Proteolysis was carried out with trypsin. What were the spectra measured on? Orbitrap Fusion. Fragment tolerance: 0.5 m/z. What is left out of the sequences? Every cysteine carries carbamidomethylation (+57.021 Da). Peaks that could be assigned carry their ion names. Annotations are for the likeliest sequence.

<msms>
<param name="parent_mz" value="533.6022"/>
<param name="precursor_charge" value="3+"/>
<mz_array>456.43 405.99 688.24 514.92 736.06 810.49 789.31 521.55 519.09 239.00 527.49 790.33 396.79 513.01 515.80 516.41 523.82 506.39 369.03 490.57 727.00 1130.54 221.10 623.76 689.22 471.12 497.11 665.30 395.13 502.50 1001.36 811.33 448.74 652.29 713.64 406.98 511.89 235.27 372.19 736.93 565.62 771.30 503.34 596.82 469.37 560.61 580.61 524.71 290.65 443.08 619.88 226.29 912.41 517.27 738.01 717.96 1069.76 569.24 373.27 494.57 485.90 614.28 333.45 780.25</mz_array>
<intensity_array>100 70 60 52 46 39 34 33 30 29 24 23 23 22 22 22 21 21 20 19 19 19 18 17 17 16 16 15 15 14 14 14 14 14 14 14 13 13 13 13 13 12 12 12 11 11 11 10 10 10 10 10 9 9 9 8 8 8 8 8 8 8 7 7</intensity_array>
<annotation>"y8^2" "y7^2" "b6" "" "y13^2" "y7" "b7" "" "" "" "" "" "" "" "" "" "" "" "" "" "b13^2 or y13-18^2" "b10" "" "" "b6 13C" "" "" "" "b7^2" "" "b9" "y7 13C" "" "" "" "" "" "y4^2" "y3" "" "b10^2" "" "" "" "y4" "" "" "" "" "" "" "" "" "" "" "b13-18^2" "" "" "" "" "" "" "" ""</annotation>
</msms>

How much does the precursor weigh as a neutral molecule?
Subtract 1.00728 from the m/z and multiply the result by 3: 1597.785 Da.

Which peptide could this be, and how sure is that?
#1 KEDVTDTPDEPPKK, probability 99%

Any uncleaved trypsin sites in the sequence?
The missed-cleavage count is 2, with no cut after K1 and K13.

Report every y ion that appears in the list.
y3, y4, y7, y8 and y13.

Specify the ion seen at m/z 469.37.
The peak at m/z 469.37 is the ion y4, which here means the last 4 residues (PPKK), charge 1+.